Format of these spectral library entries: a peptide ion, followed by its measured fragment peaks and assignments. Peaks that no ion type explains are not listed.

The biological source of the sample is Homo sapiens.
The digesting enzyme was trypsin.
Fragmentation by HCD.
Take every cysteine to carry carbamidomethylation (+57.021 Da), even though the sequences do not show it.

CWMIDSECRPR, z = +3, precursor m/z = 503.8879
104.0538 : 8 <imm(M)>
112.0880 : 4 <imm(R-NH3)>
133.0438 : 15 <a1>
159.0923 : 10 <imm(W)>
175.1199 : 14 <y1>
217.0831 : 3 <internal SE>
217.1379 : 22 <internal MI-CO>
245.1336 : 4 <internal MI>
255.1462 : 5 <y2-NH3>
272.1730 : 22 <y2>
294.6568 : 36 <y4++>
319.1239 : 55 <a2>
329.1077 : 8 <b2-H2O>
347.1189 : 14 <b2>
393.6897 : 3 <y6-H2O++>
402.6949 : 98 <y6++>
411.2468 : 3 <y3-NH3>
451.2022 : 3 <y7-H2O++>
451.6947 : 6 <y7-NH3++>
460.2084 : 34 <y7++>
478.1630 : 5 <b3>
497.8818 : 5 <parent-H2O+++>
516.7512 : 42 <y8++>
571.2788 : 13 <y4-NH3>
573.2692 : 5 <y9-H2O++>
573.7615 : 3 <y9-NH3++>
582.2715 : 100 <y9++>
588.3087 : 5 <y4>
675.3100 : 12 <y10++>
700.3190 : 3 <y5-NH3>
787.3565 : 7 <y6-NH3>
902.3845 : 15 <y7-NH3>
Probability correct: 99%

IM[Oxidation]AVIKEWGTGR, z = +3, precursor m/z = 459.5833
143.1172 : 17 <internal AV-CO>
159.0914 : 25 <imm(W)>
171.1126 : 20 <internal AV>
175.1183 : 6 <y1>
191.0840 : 13 <internal M[Oxidation]A-CO>
197.1279 : 18 <b2-CH4SO>
219.0798 : 26 <internal M[Oxidation]A>
242.1862 : 17 <internal IK>
261.1270 : 41 <b2>
318.1482 : 37 <internal M[Oxidation]AV>
332.1638 : 21 <b3>
390.2091 : 74 <y4>
403.2399 : 13 <a4>
417.2170 : 31 <y7++>
431.2300 : 26 <b4>
438.2484 : 38 <parent-CH4SO+++>
473.7575 : 27 <y8++>
558.8116 : 91 <y10++>
576.2876 : 81 <y5>
600.3254 : 30 <y11-CH4SO++>
600.8320 : 33 <y11-CH4SO++ isotope>
632.3275 : 100 <y11++>
687.3273 : 6 <y6-H2O>
705.3307 : 80 <y6>
833.4251 : 63 <y7>
946.5115 : 44 <y8>
Probability correct: 99%

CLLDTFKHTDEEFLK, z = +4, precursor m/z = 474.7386
102.0551 : 22 <imm(E)>
110.0713 : 24 <imm(H)>
120.0808 : 100 <imm(F)>
129.1022 : 52 <y1-H2O>
130.0860 : 23 <y1-NH3>
133.0430 : 26 <a1>
147.1123 : 45 <y1>
201.1224 : 24 <internal LD-CO>
229.1179 : 12 <internal LD>
246.1266 : 78 <a2>
260.1949 : 17 <y2>
274.1219 : 23 <b2>
387.2044 : 5 <b3>
407.2635 : 6 <y3>
465.5694 : 7 <y11+++>
470.4817 : 18 <parent-NH3++++>
470.7311 : 6 <parent-NH3++++ isotope>
503.9108 : 7 <y12+++>
509.7462 : 6 <y8++>
541.6036 : 19 <y13+++>
573.7888 : 12 <y9++>
647.3301 : 6 <y10++>
665.3467 : 22 <y5>
697.8472 : 13 <y11++>
745.3277 : 7 <b12++>
746.3506 : 14 <y12-H2O++>
746.8556 : 21 <y12-NH3++>
755.3608 : 39 <y12++>
780.3735 : 7 <y6>
881.4202 : 5 <y7>
1018.4703 : 12 <y8>
Probability correct: 99%